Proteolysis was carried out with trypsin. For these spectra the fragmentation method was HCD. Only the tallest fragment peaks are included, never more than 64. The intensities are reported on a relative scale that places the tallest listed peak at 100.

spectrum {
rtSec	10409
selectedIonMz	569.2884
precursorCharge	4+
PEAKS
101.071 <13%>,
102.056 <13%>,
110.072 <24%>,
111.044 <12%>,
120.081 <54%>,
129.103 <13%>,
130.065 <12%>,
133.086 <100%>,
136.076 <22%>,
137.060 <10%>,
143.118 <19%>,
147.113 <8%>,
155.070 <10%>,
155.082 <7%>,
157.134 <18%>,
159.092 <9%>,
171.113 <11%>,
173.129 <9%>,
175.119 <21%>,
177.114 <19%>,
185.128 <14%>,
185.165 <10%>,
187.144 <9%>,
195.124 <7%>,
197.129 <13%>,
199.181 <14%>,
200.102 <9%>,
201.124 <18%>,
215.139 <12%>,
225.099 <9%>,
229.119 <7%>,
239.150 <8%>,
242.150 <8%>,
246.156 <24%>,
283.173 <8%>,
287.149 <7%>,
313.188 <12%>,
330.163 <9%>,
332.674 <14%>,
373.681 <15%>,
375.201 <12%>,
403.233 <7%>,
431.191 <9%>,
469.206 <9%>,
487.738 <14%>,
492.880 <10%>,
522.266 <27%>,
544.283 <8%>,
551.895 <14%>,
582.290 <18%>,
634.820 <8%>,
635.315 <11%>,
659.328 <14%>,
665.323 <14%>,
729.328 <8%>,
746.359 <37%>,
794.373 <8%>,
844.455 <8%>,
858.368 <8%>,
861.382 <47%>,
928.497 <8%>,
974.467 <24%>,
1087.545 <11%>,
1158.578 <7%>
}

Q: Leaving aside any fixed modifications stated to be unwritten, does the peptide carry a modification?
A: Yes. On the peptide: oxidation on M6.

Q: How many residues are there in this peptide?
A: 19 residues long.

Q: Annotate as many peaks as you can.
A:
| m/z | ion |
|---|---|
| 175.119 | y1 +R |
| 246.156 | y2 +A |
| 375.201 | y3 +E |
| 522.266 | y4 +F |
| 659.328 | y5 +H |
| 330.163 | y5^2 |
| 861.382 | y7 +DS |
| 431.191 | y7^2 |
| 974.467 | y8 +I |
| 487.738 | y8^2 |
| 1087.545 | y9 +L |
| 544.283 | y9^2 |
| 1158.578 | y10 +A |
| 635.315 | y16^3 |
| 746.359 | b6 |
| 373.681 | b6^2 |
| 634.820 | y11-18^2 |
| 225.099 | b2-18 |
| 469.206 | b4-17 |
| 582.290 | b5-17 |
| 729.328 | b6-17 |
| 858.368 | b7-17 |
| 101.071 | a1 |
| 157.134 | internal AL-28 |
| 185.128 | internal AL |
| 200.102 | internal QA |
| 201.124 | internal DL-28 |
| 229.119 | internal DL |
| 242.150 | internal LQ |
| 313.188 | internal LQA |
| 102.056 | imm. E |
| 110.072 | imm. H |
| 120.081 | imm. F |

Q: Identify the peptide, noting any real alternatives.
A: QNKDLM(ox)ELQALIDSHFEAR
Estimated confidence: 99%
Also possible: none

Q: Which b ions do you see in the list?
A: b6.